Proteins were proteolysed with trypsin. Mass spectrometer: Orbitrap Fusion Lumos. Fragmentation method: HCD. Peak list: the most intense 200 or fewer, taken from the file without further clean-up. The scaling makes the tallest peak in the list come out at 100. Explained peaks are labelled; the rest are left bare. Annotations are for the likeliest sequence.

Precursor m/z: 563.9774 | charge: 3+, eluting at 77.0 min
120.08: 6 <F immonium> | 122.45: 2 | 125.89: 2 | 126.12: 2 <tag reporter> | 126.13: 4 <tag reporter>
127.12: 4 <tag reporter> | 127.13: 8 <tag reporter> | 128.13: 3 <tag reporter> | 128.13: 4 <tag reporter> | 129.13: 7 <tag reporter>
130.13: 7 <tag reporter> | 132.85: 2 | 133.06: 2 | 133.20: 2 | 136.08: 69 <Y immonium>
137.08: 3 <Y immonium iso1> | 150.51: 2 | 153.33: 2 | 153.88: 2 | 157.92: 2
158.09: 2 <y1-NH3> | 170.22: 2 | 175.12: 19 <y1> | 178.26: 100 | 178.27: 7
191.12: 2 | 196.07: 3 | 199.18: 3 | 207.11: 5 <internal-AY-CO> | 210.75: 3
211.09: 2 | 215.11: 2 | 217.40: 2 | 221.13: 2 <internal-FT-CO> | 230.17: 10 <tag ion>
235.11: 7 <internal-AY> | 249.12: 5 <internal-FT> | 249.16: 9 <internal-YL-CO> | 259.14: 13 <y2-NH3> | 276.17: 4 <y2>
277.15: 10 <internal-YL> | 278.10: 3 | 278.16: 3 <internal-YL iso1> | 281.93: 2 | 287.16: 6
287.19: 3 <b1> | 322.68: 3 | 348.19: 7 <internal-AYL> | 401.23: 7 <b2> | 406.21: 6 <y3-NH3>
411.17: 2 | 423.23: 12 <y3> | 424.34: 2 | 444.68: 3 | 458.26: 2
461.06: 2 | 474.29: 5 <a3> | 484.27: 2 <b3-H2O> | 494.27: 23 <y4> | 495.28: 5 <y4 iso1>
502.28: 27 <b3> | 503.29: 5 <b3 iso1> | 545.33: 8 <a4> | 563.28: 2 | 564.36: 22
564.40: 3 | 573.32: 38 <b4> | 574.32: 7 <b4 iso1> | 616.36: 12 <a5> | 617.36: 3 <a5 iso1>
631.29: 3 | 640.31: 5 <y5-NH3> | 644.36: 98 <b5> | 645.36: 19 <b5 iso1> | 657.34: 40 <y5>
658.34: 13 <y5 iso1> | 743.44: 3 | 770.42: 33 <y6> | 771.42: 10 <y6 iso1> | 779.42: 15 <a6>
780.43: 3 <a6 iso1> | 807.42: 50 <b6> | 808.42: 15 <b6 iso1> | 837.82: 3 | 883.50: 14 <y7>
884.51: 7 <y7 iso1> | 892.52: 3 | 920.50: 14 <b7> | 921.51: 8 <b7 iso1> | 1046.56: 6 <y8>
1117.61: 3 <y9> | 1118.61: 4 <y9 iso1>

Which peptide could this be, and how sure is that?
(tmt)-GNTAAYLLYAFTR
Reliability: 0.99